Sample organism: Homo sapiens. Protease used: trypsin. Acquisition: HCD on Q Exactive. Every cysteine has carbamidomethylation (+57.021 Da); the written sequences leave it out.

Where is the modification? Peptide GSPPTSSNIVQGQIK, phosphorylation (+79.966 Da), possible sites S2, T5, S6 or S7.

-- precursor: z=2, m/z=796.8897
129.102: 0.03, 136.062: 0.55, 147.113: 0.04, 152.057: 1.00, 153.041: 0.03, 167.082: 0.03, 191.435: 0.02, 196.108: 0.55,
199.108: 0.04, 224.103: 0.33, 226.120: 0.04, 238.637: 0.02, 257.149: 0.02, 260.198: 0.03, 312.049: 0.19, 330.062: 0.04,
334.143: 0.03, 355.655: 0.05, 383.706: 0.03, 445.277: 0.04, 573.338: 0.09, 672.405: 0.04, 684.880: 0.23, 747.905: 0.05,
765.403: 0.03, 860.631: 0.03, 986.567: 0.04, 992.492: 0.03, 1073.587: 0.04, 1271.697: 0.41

Evidence: y13^2 at 684.880 and y12 at 1271.697. Fits S2. Does not fit T5. Placement on S2 fits y13^2 at 684.880, y10 at 1073.587 and y12 at 1271.697; placement on S6 does not. Modification at S2 explains y13^2 at 684.880, y10 at 1073.587 and y12 at 1271.697; modification at S7 does not. So it is S2: GS[Phospho]PPTSSNIVQGQIK.

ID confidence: 99%
Assigned peaks:
- y1, 147.113
- y2, 260.198
- y4, 445.277
- y5, 573.338
- y6, 672.405
- y9, 986.567
- y10, 1073.587
- y12, 1271.697
- y13^2, 684.880
- y1-18, 129.102
- b3-98, 224.103
- parent-98^2, 747.905